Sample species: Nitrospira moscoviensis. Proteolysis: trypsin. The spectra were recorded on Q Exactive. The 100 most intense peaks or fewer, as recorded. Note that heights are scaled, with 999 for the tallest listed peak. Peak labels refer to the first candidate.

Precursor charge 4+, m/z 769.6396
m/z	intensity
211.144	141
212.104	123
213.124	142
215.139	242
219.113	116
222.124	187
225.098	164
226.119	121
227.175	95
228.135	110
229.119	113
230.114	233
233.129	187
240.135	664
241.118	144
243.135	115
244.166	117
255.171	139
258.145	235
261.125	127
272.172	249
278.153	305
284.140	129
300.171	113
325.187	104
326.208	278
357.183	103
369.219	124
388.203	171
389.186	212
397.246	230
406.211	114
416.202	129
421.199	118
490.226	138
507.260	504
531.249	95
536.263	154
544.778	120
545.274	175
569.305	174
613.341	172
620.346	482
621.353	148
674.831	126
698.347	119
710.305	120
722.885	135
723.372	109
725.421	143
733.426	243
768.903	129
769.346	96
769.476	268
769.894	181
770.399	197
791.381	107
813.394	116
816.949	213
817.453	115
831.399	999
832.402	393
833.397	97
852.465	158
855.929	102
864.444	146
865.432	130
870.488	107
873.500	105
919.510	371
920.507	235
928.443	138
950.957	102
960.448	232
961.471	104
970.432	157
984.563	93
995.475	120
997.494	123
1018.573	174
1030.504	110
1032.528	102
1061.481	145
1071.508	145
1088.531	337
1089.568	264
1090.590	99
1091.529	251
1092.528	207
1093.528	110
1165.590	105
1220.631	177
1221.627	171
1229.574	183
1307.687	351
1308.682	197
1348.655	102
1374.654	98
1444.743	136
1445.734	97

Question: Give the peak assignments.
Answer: y2 (278.153), y3 (406.211), y4 (507.260), y5 (620.346), y6 (733.426), y7 (919.510), y8 (1018.573), y11 (1307.687), y12 (1444.743), y12²⁺ (722.885), y14²⁺ (864.444), b2 (258.145), b9 (1088.531), b9²⁺ (544.778), b11 (1348.655), b11²⁺ (674.831), b15²⁺ (928.443), y2-NH3 (261.125), y3-H2O (388.203), y3-NH3 (389.186), y4-NH3 (490.226), y14-NH3²⁺ (855.929), b2-H2O (240.135), b2-NH3 (241.118), b9-NH3 (1071.508), b9-NH3²⁺ (536.263), internal PWH (421.199), internal PSRID (569.305), internal PWHSMA (710.305), y5 iso1 (621.353), y7 iso1 (920.507), y11 iso1 (1308.682), y12 iso1 (1445.734)

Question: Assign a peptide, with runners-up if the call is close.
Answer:
1. KEPSRIDFDPYPWHSMAVWILTQMK (confident)

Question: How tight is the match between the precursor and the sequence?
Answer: The calculated m/z comes out at 769.6359, for an error of +4.8 ppm.

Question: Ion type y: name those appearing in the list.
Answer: y2, y3, y4, y5, y6, y7, y8, y11, y12 and y14.